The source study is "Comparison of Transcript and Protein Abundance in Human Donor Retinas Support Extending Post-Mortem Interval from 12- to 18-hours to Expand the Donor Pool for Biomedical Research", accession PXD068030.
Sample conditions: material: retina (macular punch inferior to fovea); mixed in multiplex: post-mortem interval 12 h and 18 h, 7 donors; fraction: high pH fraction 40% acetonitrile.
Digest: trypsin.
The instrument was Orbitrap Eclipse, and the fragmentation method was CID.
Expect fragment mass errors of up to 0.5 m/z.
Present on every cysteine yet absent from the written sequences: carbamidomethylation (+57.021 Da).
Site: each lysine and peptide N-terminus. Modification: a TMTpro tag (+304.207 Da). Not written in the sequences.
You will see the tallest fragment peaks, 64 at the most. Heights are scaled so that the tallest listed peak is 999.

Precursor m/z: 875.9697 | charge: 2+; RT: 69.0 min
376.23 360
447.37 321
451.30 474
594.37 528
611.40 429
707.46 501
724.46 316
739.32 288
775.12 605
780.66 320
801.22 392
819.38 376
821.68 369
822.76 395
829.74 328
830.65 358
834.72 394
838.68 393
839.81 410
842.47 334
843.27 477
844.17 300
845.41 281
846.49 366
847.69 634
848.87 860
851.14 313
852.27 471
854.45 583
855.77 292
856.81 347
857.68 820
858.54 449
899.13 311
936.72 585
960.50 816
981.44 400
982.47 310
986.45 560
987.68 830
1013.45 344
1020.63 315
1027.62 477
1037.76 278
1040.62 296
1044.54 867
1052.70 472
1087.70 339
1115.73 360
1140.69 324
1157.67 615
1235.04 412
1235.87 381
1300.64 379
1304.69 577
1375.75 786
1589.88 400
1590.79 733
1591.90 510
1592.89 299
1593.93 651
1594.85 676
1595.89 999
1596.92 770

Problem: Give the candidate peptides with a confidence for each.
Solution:
* AAFLCCLCK [99%]

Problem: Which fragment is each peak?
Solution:
* 1044.54 = y5
* 1375.75 = y8
* 1157.67 = y6
* 1304.69 = y7
* 594.37 = b3
* 707.46 = b4
* 1027.62 = b6
* 451.30 = y1
* 611.40 = y2
* 1300.64 = b8
* 376.23 = b1
* 1140.69 = b7
* 447.37 = b2
* 724.46 = y3

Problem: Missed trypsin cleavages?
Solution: None present.

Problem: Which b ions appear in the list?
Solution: b1, b2, b3, b4, b6, b7 and b8.

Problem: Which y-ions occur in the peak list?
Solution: y1, y2, y3, y5, y6, y7 and y8.